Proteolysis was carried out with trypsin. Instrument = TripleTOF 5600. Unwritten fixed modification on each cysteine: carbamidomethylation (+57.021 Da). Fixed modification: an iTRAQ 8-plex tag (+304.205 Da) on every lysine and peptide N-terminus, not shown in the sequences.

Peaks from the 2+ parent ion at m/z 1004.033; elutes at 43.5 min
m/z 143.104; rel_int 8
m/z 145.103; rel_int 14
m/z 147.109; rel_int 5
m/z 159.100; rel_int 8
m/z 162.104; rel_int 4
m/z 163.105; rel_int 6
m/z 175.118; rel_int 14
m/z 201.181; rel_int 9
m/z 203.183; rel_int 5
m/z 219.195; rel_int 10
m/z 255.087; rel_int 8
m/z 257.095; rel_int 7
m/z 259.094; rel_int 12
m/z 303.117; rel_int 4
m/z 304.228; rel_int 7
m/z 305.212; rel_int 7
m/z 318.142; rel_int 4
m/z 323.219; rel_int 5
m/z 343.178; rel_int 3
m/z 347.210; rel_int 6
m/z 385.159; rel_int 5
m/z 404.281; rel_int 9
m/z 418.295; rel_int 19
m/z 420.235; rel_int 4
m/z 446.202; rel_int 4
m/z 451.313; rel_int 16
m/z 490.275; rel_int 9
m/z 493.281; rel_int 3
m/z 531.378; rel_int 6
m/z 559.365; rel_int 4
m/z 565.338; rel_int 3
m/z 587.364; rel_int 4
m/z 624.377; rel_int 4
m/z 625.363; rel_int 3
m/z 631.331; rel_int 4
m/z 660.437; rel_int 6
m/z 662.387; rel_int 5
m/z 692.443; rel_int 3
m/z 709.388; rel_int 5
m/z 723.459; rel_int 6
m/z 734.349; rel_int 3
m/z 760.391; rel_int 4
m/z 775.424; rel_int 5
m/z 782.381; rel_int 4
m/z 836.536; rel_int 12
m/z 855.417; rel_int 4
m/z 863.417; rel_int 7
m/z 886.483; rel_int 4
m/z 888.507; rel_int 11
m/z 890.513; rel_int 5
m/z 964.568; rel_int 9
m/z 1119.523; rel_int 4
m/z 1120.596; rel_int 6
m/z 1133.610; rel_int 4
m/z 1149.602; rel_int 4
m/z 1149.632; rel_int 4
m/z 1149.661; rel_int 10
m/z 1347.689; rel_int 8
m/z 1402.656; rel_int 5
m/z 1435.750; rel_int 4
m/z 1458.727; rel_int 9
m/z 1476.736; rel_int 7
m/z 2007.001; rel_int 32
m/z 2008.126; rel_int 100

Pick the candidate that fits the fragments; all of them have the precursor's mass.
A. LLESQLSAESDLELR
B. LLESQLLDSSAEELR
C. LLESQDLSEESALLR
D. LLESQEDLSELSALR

D (LLESQEDLSELSALR). Matched b and y fragment ions: 6 for A, 6 for B, 7 for C and 9 for D.

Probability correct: 0.99
Interpreted peaks:
* 175.118 = y1
* 559.365 = y5
* 775.424 = y7
* 888.507 = y8
* 1347.689 = y12
* 1476.736 = y13
* 418.295 = b1
* 531.378 = b2
* 660.437 = b3
* 493.281 = y9-H2O²⁺
* 1458.727 = y13-H2O
* 305.212 = whole tag